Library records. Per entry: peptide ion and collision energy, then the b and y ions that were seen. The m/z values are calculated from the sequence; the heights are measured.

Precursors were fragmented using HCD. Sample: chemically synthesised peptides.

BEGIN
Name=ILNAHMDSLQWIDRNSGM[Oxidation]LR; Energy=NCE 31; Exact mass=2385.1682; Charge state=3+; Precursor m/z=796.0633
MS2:
175.119: 7.0 = y1
227.175: 16.0 = b2
288.203: 2.0 = y2
341.218: 16.0 = b3
412.255: 4.0 = b4
425.222: 10.0 = y7 2+
539.277: 1.0 = y9 2+
549.314: 6.0 = b5
632.317: 2.0 = y10 2+
680.355: 4.0 = b6
696.346: 3.0 = y11 2+
795.382: 2.0 = b7
796.404: 100.0 = y13 2+
849.436: 3.0 = y7
853.918: 19.0 = y14 2+
919.438: 32.0 = y15 2+
947.965: 2.0 = b16 2+
976.476: 2.0 = b17 2+
987.967: 22.0 = y16 2+
995.498: 1.0 = b9
1023.486: 8.0 = y17 2+
1049.994: 3.0 = b18 2+
1077.547: 1.0 = y9
1080.507: 15.0 = y18 2+
1123.556: 3.0 = b10
1137.049: 2.0 = y19 2+
1309.636: 2.0 = b11
END

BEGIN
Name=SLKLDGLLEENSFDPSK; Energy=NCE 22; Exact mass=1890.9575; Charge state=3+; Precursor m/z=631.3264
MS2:
147.113: 5.0 = y1
201.123: 10.0 = b2
234.145: 4.0 = y2
329.218: 4.0 = b3
331.198: 61.0 = y3
340.666: 2.0 = y6 2+
364.221: 6.0 = b7 2+
397.688: 8.0 = y7 2+
420.763: 21.0 = b8 2+
442.302: 5.0 = b4
446.225: 28.0 = y4
462.209: 10.0 = y8 2+
485.284: 37.0 = b9 2+
526.730: 16.0 = y9 2+
549.806: 23.0 = b10 2+
557.329: 9.0 = b5
583.272: 20.0 = y10 2+
593.293: 37.0 = y5
606.827: 8.0 = b11 2+
614.351: 13.0 = b6
650.343: 21.0 = b12 2+
680.325: 42.0 = y6
723.877: 2.0 = b13 2+
727.435: 100.0 = b7
781.391: 18.0 = b14 2+
794.368: 58.0 = y7
846.428: 9.0 = y15 2+
873.433: 2.0 = b16 2+
923.411: 39.0 = y8
969.562: 23.0 = b9
1052.453: 32.0 = y9
1098.604: 7.0 = b10
1165.537: 3.0 = y10
END

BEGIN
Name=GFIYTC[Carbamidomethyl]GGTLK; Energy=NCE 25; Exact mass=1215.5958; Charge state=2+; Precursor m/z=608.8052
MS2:
147.113: 3.0 = y1
205.097: 26.0 = b2
260.197: 1.0 = y2
318.181: 30.0 = b3
361.245: 1.0 = y3
450.218: 7.0 = y8 2+
475.287: 6.0 = y5
481.245: 3.0 = b4
506.760: 15.0 = y9 2+
582.292: 2.0 = b5
635.318: 19.0 = y6
736.366: 55.0 = y7
899.429: 100.0 = y8
1012.513: 23.0 = y9
END

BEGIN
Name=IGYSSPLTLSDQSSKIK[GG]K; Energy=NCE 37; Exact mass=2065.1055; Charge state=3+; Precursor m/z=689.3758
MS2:
147.113: 23.0 = y1
171.113: 42.0 = b2
334.176: 13.0 = b3
389.251: 100.0 = y2
421.208: 7.0 = b4
502.335: 47.0 = y3
567.809: 20.0 = y9 2+
624.351: 19.0 = y10 2+
630.430: 26.0 = y4
674.875: 35.0 = y11 2+
717.462: 34.0 = y5
731.417: 14.0 = y12 2+
779.944: 55.0 = y13 2+
804.494: 44.0 = y6
823.460: 11.0 = y14 2+
866.976: 6.0 = y15 2+
932.552: 29.0 = y7
960.507: 23.0 = b17 2+
1047.579: 38.0 = y8
1134.611: 99.0 = y9
1247.695: 45.0 = y10
1348.743: 48.0 = y11
1461.827: 14.0 = y12
1558.880: 10.0 = y13
END